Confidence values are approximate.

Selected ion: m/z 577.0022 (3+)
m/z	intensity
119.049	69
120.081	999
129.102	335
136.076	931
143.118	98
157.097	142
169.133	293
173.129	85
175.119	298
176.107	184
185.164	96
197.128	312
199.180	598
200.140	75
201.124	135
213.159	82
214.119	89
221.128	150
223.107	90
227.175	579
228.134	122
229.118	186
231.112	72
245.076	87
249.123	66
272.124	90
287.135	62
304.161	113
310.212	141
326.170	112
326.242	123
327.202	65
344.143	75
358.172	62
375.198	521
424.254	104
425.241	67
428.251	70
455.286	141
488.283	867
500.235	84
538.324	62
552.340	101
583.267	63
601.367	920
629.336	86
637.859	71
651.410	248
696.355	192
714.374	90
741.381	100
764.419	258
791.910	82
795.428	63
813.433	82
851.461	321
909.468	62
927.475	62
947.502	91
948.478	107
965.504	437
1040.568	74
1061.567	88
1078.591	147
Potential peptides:
#1 LLVEPVINSYLLAER (99%)
PTMs: none
Calculated mass: 1727.9822 Da
Precursor error: +1.5 ppm
Cleavages seen: 12 of 14
Organism: Homo sapiens
Precursor neutral mass: 1727.985 Da
Ion assignments:
m/z 136.076: imm(Y)
m/z 169.133: int. PV-CO
m/z 175.119: y1
m/z 185.164: int. LV-CO
m/z 197.128: int. PV
m/z 199.180: a2
m/z 200.140: int. IN-CO
m/z 201.124: int. VE-CO
m/z 213.159: int. LV
m/z 227.175: b2
m/z 228.134: int. IN
m/z 229.118: int. VE
m/z 287.135: y2-NH3
m/z 304.161: y2
m/z 310.212: int. PVI
m/z 326.170: int. VEP
m/z 326.242: b3
m/z 327.202: int. VIN
m/z 358.172: y3-NH3
m/z 375.198: y3
m/z 424.254: int. PVIN
m/z 425.241: int. VEPV
m/z 455.286: b4
m/z 488.283: y4
m/z 552.340: b5
m/z 601.367: y5
m/z 637.859: y11^2
m/z 651.410: b6
m/z 851.461: y7
m/z 947.502: y8-H2O
m/z 948.478: y8-NH3
m/z 965.504: y8
m/z 1061.567: y9-NH3
m/z 1078.591: y9

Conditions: This one is from Homo sapiens. Experimental condition: strain: HCA2-hTert; material: primary fibroblasts; genotype: ATG5 knockout; treatment: heavy SILAC labeling (13C6 Arg, 13C6 Lys); time: 4 days of labeling; medium: SILAC MEM with 15% dialyzed FBS; setting: confluent quiescent culture; fraction: 5. MS/MS fragmentation: HCD.